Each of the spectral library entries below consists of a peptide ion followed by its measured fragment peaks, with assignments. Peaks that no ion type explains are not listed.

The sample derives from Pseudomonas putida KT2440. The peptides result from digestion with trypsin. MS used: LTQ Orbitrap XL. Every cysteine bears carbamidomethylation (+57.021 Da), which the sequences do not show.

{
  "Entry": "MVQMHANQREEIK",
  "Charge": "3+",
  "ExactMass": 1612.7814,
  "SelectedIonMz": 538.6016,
  "peak_list": [[129.102,216,"y1-H2O"],[130.086,83,"y1-NH3"],[147.113,220,"y1"],[203.121,999,"a2"],[231.116,130,"b2"],[260.196,197,"y2"],[359.173,33,"b3"],[562.798,365,"y9^2"],[628.314,288,"y10^2"],[677.794,32,"b11^2"],[683.338,149,"y11-H2O^2"],[683.831,437,"y11-NH3^2"],[692.341,372,"y11^2"],[741.878,199,"y12^2"],[987.518,33,"y8"]]
}
Posterior probability: 0.99